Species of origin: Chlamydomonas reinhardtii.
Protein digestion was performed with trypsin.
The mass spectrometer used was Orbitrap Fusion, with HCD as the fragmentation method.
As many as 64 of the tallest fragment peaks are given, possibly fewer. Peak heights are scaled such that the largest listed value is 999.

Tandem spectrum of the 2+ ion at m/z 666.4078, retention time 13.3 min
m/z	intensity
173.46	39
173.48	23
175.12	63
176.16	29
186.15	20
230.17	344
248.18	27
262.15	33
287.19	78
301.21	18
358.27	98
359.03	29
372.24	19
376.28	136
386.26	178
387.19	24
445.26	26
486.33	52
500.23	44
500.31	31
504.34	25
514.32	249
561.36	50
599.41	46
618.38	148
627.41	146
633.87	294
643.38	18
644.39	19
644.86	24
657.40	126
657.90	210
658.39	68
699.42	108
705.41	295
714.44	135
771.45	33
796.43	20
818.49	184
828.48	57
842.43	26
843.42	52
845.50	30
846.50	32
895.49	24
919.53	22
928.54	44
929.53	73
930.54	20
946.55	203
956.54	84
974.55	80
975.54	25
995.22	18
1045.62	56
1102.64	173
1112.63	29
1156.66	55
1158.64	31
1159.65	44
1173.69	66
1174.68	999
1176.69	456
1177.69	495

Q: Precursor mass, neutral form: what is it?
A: The m/z less the proton mass (1.00728), all multiplied by 2, is 1330.801 Da.

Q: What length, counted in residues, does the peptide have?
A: The peptide has 9 residues.

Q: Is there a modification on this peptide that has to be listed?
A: Yes; a TMT 6/10/11-plex tag on the N-terminus and a TMT 6/10/11-plex tag on K9.

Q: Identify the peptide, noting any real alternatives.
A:
1. (+229.16)-GVQLSGGQK(+229.16) (prob. 99%)

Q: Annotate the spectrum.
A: y1 376.28, y2 504.34, y3 561.36, y4 618.38, y5 705.41, y6 818.49, y7 946.55, y8 1045.62, b1 287.19, b2 386.26, b3 514.32, b4 627.41, b5 714.44, b6 771.45, b7 828.48, b8 956.54, y7-H2O 928.54, y7-NH3 929.53, a2 358.27, a3 486.33, a4 599.41, precursor-H2O 2+ 657.40, whole tag 230.17

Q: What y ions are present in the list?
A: y1, y2, y3, y4, y5, y6, y7 and y8.